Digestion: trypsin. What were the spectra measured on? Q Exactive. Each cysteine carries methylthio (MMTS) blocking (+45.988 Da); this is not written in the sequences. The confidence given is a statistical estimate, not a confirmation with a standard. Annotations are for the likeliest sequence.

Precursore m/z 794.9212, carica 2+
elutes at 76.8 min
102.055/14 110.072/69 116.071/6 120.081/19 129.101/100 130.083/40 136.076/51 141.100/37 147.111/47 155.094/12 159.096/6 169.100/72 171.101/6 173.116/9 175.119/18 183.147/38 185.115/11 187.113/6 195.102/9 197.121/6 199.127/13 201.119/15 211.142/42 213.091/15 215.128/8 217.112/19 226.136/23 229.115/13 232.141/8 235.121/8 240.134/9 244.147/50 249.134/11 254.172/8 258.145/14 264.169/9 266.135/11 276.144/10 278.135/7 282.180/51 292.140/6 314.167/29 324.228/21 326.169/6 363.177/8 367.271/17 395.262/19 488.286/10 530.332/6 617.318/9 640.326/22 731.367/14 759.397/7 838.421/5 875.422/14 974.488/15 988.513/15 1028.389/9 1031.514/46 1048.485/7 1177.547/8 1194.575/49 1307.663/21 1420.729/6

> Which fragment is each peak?
y_1+ +K: 147.111
y_4+ +NNI: 488.286
y_5+ +E: 617.318
y_6+ +N: 731.367
y_9+ +GSV: 974.488
y_10+ +G: 1031.514
y_11+ +Y: 1194.575
y_12+ +L: 1307.663
y_13+ +L: 1420.729
b_2+ +AP: 169.100
b_3+ +L: 282.180
b_4+ +L: 395.262
b_8+: 759.397
y_1-H2O+: 129.101
y_11-NH3+: 1177.547
b_3-H2O+: 264.169
a_2+: 141.100
a_4+: 367.271
internal-PLL: 324.228
imm. E: 102.055
imm. Y: 136.076

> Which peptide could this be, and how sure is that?
APLLYGGSVNENNIK
Confidence: very high, 99%